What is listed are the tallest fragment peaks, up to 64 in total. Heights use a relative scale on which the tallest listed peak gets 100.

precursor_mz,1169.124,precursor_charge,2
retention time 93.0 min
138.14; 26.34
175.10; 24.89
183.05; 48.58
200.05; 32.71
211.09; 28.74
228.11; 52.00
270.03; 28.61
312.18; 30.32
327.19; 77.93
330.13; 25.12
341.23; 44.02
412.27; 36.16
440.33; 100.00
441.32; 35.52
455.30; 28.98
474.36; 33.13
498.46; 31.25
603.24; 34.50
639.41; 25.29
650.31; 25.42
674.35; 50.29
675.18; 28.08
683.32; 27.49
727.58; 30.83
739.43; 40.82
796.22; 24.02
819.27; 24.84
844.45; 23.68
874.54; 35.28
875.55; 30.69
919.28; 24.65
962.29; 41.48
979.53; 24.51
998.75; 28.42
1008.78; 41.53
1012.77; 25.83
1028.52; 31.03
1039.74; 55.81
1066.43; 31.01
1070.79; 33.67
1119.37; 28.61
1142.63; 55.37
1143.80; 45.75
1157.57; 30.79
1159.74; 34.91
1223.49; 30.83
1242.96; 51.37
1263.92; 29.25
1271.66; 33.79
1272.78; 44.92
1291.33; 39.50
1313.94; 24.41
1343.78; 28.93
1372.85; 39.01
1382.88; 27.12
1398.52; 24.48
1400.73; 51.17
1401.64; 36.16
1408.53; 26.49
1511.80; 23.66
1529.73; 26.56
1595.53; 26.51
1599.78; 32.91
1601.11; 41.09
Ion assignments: y1 (175.10); b3 (327.19); a4 (412.27); b4 (440.33); b4 iso1 (441.32); y4 (474.36); y5 (603.24); a6 (639.41); b6-NH3 (650.31); y6 (674.35); y6 iso1 (675.18); y8 (874.54); y11 (1157.57); y12 (1271.66); y13 (1400.73); y13 iso1 (1401.64); y14-NH3 (1511.80); y15 (1599.78)
Matches:
1. VINIINAAQENSPVTVAEALDR (confidence 99%)
Molecular formula: C100H169N29O35
Calculated monoisotopic mass: 2336.2336 Da
Share of listed intensity explained: 32%
Protein match: High affinity cAMP-specific and IBMX-insensitive 3',5'-cyclic phosphodiesterase 8B (Pde8b, E9Q4S1)
Position in protein: 436-457
Neutral mass: 2336.233 Da
Residues whose order the peaks leave open: V1-N3, I5-A7, A8-Q9, S12-V14, T15-V16, A19-D21

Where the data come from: The sample analysed here came from Mus musculus. The study seeks binding partners of the synaptic protein CTNND2 (delta-catenin) in developing synapses. Synaptic membrane fractions from postnatal day 15 mouse brains were immunoprecipitated with an anti-CTNND2 antibody or control rabbit IgG, and the bound proteins were identified by LC-MS/MS. Sample details: strain: Swiss; material: brain synaptic membrane fraction; time: postnatal day 15. The digesting enzyme was trypsin. MS2 spectra: HCD, acquired on Orbitrap Fusion. Low-resolution MS/MS; allow 0.5 m/z on fragment masses.